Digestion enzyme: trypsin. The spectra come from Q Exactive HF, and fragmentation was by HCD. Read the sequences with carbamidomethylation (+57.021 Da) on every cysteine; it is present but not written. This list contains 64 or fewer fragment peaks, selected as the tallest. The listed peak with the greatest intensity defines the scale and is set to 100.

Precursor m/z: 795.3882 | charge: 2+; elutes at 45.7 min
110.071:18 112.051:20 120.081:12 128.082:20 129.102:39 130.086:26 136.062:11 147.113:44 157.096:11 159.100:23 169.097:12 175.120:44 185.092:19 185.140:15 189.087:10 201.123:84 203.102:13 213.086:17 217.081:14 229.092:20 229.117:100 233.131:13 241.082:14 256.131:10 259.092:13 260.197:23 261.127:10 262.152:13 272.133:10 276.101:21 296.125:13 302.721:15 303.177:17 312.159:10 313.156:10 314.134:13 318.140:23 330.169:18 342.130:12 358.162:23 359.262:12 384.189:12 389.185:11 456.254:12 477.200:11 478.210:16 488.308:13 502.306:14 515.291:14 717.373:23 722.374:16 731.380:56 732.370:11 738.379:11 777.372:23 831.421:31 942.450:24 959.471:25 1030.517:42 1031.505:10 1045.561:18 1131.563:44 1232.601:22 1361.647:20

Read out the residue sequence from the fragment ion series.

The precursor has m/z 795.3882 and charge 2+, which gives a neutral mass of 1588.762 Da.

y ladder, starting at 19.018 for water plus a proton, read from the C-terminus:
y1 147.113: +128.095 = K
y2 260.197: +113.084 = L/I
y3 359.262: +99.065 = V
y4 488.308: +129.046 = E
y6 717.373: +229.065 = possibly D + N (order not shown)
y7 831.421: +114.048 = N
y8 959.471: +128.050 = Q
y9 1030.517: +71.046 = A
y10 1131.563: +101.046 = T
y11 1232.601: +101.038 = T
y12 1361.647: +129.046 = E
Step from the final y ion to the whole peptide (MH+): 228.12 = possibly D + L/I, or E + V (order not shown)

From a start of one proton (1.007), the b ions read from the N-terminal end:
b2 229.117: +228.110 = possibly D + L/I, or E + V, or M + P (order not shown)
b3 358.162: +129.045 = E

Partial sequence: <228.110>ETTAQN<229.065>EVLK. L is written for L/I.

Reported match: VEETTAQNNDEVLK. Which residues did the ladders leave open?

228.110 = VE (calculated 228.111)
229.065 = ND (calculated 229.070)
Whole peptide: calculated 1588.758 Da, measured 1588.762.

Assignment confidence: confident
Peak identities:
  129.102 y1-H2O
  130.086 y1-NH3
  147.113 y1
  185.092 int. TT-H2O
  201.123 a2
  203.102 int. TT
  229.092 int. NN
  229.117 b2
  241.082 int. EE-H2O
  259.092 int. EE
  260.197 y2
  330.169 a3
  358.162 b3
  359.262 y3
  488.308 y4
  717.373 y6
  831.421 y7
  942.450 y8-NH3
  959.471 y8
  1030.517 y9
  1131.563 y10
  1232.601 y11
  1361.647 y12